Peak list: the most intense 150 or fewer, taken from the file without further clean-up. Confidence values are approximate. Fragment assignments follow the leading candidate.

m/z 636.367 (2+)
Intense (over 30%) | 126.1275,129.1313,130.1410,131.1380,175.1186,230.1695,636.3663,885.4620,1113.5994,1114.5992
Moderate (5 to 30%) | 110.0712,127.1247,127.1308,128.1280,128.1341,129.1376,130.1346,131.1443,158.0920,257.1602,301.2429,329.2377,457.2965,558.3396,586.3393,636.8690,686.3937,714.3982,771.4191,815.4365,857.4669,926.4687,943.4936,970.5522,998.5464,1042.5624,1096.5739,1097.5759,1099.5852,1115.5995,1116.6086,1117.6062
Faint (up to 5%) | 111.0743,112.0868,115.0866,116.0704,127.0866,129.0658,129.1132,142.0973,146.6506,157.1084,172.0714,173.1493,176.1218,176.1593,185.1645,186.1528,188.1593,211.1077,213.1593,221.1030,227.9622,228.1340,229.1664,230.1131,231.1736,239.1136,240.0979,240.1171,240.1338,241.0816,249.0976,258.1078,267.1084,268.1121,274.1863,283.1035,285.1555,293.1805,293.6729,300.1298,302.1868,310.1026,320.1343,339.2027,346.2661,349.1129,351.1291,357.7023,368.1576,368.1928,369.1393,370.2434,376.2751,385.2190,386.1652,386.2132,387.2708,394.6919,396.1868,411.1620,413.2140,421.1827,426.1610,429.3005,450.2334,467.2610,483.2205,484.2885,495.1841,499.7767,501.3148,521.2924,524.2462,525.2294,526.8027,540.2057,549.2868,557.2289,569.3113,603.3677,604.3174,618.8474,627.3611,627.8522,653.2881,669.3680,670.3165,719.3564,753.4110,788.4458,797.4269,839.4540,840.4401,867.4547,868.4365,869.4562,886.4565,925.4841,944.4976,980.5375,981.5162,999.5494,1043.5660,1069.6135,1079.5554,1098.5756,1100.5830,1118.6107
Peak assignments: y1 (175.1186), y2 (274.1863), y3 (387.2708), y4 (501.3148), y5 (558.3396), y6 (686.3937), y7 (815.4365), y8 (943.4936), b1 (329.2377), b2 (457.2965), b3 (586.3393), b4 (714.3982), b5 (771.4191), b6 (885.4620), b7 (998.5464), y1-H2O (157.1084), y1-NH3 (158.0920), y2-NH3 (257.1602), y3-NH3 (370.2434), y4-NH3 (484.2885), y6-NH3 (669.3680), y7-H2O (797.4269), y8-H2O (925.4841), y8-NH3 (926.4687), b3-NH3 (569.3113), b5-H2O (753.4110), b6-H2O (867.4547), b6-NH3 (868.4365), b7-H2O (980.5375), b7-NH3 (981.5162), a1 (301.2429), a2 (429.3005), a6 (857.4669), a7 (970.5522), precursor-H2O++ (627.3611), precursor-NH3++ (627.8522), precursor++ (636.3663), int. GN (172.0714), int. LV-CO (185.1645), int. LV (213.1593), int. NL (228.1340), int. QE-CO (230.1131), int. QE-H2O (240.0979), int. QE (258.1078), int. GNL (285.1555), int. QGN (300.1298), int. QEQ-H2O (368.1576), int. QEQ (386.1652), int. QGNL (413.2140), Imm-R-NH3 (112.0868), Imm-R (129.1132), whole tag (230.1695), reporter ion (126.1275), reporter ion (127.1247), reporter ion (127.1308), reporter ion (128.1280), reporter ion (128.1341), reporter ion (129.1313), reporter ion (129.1376), reporter ion (130.1346), reporter ion (130.1410), reporter ion (131.1380), reporter ion (131.1443), y1 isotope (176.1218), whole tag isotope (231.1736), precursor++ isotope (636.8690), y8 isotope (944.4976), b7 isotope (999.5494)
Top hit: [+229.1629]-VQEQGNLVR - 99%
PTMs: a TMT 6/10/11-plex tag on the N-terminus
Elemental formula: C51[13C]4H95N16[15N]O17
Share of listed intensity explained: 74%
Backbone bonds with an ion: 8 of 8
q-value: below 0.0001
Protein: Glycine--tRNA ligase (GlyRS, Q9VUK8)

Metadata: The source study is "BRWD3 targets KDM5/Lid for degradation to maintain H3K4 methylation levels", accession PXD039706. Organism(s): Drosophila melanogaster. Experimental condition: material: embryos; time: 18-24 h after egg laying; extract: anti-HA immunoprecipitation; mixed conditions: BRWD3-HA IP and Oregon-R control IP, 3 replicates each. Digestion: trypsin. Precursors were fragmented using HCD; instrument: Orbitrap Fusion.